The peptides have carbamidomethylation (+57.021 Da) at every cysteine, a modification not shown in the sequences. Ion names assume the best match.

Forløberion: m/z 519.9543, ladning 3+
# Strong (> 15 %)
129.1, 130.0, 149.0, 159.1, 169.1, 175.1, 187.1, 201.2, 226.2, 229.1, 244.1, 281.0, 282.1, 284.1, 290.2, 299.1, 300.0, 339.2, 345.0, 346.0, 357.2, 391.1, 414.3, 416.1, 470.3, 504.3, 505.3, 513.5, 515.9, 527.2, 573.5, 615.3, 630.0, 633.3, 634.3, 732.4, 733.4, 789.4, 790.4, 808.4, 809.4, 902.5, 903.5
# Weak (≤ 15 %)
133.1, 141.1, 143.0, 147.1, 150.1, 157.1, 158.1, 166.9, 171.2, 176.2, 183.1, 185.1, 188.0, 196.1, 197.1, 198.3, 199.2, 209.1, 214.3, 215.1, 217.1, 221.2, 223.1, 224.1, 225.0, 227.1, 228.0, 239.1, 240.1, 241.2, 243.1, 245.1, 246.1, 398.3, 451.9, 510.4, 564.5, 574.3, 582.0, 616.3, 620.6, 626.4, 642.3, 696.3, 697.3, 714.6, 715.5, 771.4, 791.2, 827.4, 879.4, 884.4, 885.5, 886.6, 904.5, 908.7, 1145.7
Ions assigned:
175.1 → y1
290.2 → y2
391.1 → y3
196.1 → y3++
504.3 → y4
633.3 → y5
732.4 → y6
789.4 → y7
902.5 → y8
451.9 → y8++
515.9 → y9++
1145.7 → y10
573.5 → y10++
630.0 → y11++
187.1 → b2
300.0 → b3
157.1 → y1-H2O
158.1 → y1-NH3
615.3 → y5-H2O
771.4 → y7-H2O
885.5 → y8-NH3
169.1 → b2-H2O
159.1 → a2
505.3 → y4 M+1
634.3 → y5 M+1
790.4 → y7 M+1
886.6 → y8-NH3 M+1
903.5 → y8 M+1
Putative IDs: {"EGLLDKLGVELTDR": 0.99}
Mods: none; Elemental formula: C67H116N18O24; Monoisotopic mass: 1556.8410 Da; Explained intensity: 49%; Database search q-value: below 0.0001; Species: Mycolicibacterium smegmatis; Observed mass: 1556.841 Da

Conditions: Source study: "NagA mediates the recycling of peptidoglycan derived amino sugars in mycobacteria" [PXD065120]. Source organism: Mycolicibacterium smegmatis. The sample: material: whole cells; medium: Middlebrook 7H9; time: mid-exponential phase (OD600 0.8); genotype: wild type. The digestion used trypsin. Recorded on Orbitrap Fusion. Fragment m/z values are accurate only to about 0.5.